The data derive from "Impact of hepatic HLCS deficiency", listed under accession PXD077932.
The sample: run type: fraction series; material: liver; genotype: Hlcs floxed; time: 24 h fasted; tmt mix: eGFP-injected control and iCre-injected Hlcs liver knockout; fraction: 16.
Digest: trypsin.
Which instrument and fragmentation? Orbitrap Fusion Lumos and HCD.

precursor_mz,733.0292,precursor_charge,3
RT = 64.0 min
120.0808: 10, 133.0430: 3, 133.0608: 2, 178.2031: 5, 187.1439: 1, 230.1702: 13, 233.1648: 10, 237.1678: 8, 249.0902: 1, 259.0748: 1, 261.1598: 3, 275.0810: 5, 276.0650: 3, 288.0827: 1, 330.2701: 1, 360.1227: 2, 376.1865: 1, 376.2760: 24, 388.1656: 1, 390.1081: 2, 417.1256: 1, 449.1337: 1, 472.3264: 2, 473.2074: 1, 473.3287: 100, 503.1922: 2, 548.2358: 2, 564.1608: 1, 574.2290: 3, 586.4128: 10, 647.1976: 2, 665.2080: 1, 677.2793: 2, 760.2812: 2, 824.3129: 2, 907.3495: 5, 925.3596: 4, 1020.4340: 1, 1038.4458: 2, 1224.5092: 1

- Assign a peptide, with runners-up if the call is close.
  1. FLDGDEM(+15.99)TLADC(+57.02)NLLPK(+229.16)	near certain, 99%

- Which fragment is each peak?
  120.0808 [imm. F] | 133.0430 [imm. C(cam)] | 230.1702 [intact tag] | 233.1648 [a2] | 237.1678 [y2 2+] | 249.0902 [internal M(+15.99)T] | 261.1598 [b2] | 275.0810 [internal C(+57.02)N] | 276.0650 [internal DC(+57.02)] | 288.0827 [internal DGD] | 376.1865 [b3] | 376.2760 [y1] | 388.1656 [internal C(+57.02)NL] | 390.1081 [internal DC(+57.02)N] | 417.1256 [internal DGDE] | 449.1337 [internal GDEM(+15.99)] | 473.3287 [y2] | 503.1922 [internal DC(+57.02)NL] | 548.2358 [b5] | 586.4128 [y3] | 677.2793 [b6] | 824.3129 [b7] | 907.3495 [b8-H2O] | 925.3596 [b8] | 1020.4340 [b9-H2O] | 1038.4458 [b9] | 1224.5092 [b11]

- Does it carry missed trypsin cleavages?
  Count: 0.

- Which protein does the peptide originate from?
  Chloride intracellular channel protein 4 (Clic4, Q9QYB1), residues 178 to 194.